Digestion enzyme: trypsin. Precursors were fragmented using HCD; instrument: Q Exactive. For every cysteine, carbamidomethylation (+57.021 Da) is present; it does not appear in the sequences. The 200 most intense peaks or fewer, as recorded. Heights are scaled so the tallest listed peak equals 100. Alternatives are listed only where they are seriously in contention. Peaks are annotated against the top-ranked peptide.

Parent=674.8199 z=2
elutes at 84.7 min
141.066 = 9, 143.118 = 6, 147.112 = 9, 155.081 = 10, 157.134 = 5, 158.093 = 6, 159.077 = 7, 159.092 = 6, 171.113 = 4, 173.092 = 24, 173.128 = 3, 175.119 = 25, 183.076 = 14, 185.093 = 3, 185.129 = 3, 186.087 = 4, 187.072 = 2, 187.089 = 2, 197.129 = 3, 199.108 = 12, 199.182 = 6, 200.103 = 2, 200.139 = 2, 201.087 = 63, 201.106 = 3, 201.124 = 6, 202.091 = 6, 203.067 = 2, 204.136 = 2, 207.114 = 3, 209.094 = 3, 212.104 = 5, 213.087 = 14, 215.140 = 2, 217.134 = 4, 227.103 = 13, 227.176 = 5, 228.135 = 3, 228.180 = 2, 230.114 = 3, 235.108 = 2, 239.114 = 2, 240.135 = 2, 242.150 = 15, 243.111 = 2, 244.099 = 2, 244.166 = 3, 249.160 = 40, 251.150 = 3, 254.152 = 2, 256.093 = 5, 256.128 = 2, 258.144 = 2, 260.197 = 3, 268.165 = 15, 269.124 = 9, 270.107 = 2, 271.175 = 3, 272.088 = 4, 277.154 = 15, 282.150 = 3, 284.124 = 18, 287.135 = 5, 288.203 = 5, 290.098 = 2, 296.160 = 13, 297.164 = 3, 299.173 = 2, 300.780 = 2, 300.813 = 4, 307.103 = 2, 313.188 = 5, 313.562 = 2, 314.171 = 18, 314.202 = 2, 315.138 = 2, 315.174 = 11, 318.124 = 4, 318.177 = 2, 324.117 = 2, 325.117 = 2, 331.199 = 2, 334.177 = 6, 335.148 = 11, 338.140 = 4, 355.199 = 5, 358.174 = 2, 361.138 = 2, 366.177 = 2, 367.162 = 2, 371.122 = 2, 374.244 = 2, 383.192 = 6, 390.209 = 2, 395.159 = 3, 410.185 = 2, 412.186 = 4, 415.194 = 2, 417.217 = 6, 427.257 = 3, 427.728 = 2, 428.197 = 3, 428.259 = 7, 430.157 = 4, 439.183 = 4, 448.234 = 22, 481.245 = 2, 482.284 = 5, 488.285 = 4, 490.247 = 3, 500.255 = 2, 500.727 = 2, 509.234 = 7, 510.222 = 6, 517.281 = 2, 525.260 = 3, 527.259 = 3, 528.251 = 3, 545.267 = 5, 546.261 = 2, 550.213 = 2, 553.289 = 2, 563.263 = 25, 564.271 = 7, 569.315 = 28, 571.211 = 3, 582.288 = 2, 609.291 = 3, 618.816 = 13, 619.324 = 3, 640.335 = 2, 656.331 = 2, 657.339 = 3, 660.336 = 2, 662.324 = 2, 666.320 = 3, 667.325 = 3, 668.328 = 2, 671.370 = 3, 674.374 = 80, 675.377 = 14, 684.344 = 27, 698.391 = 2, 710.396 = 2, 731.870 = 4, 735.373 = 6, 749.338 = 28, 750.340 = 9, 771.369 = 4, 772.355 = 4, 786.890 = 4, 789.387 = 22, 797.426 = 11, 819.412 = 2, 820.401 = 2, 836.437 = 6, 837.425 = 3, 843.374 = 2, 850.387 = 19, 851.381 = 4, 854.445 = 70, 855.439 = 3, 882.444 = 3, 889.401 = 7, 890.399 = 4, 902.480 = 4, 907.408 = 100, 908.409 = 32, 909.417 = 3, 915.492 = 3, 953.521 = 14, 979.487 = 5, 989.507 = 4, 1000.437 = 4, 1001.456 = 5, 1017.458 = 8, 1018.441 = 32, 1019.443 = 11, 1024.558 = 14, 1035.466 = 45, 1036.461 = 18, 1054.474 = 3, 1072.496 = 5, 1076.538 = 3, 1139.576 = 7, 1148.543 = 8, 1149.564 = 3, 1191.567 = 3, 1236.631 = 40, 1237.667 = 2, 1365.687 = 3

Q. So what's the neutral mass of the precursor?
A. 1347.625 Da, which is the difference m/z − 1.00728 multiplied by 2.

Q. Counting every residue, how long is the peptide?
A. Residue count: 11.

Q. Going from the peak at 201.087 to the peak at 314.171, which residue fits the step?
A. The match is leucine or isoleucine (L/I): gap 113.084, residue mass 113.084.

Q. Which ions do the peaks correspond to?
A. y_1 = 175.119, y_2 = 335.148, y_3 = 448.234, y_4 = 563.263, y_5 = 749.338, y_6 = 850.387, y_7 = 907.408, y_8 = 1035.466, y_9 = 1148.543, b_2 = 201.087, b_3 = 314.171, y_1-NH3 = 158.093, y_2-NH3 = 318.124, y_7-H2O = 889.401, y_8-H2O = 1017.458, y_8-NH3 = 1018.441, y_8-H2O 2+ = 509.234, b_2-H2O = 183.076, b_3-H2O = 296.160, b_5-H2O = 481.245, b_6-H2O = 582.288, a_2 = 173.092, int. GT-H2O = 141.066, int. AI-CO = 157.134, int. GT = 159.077, int. AI = 185.129, int. QG = 186.087, int. IQ = 242.150, int. QGT-H2O = 269.124, int. QGT = 287.135, int. IQG = 299.173, int. AIQ = 313.188, imm(W) = 159.092, b_2 13C = 202.091, b_3-H2O 13C = 297.164, y_4 13C = 564.271, y_5 13C = 750.340, y_7-H2O 13C = 890.399, y_7 13C = 908.409, y_7 13C2 = 909.417, y_8-NH3 13C = 1019.443, y_8 13C = 1036.461

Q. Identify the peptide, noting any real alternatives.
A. EAIQGTWDLCR
Posterior probability: 99%
Probable second peptide in the scan: YLGTQPEPDAVGLDSGHIR/3 at m/z 675.67, with b_2 = 277.154, y_2 = 288.203, b_3 = 334.177, y_4 = 482.284, y_5 = 569.315, b_6 = 660.336, y_6 = 684.344, y_7 = 797.426, y_8 = 854.445, y_9 = 953.521, b_9 = 1001.456, y_10 = 1024.558, b_10 = 1072.496, y_11 = 1139.576, y_12 = 1236.631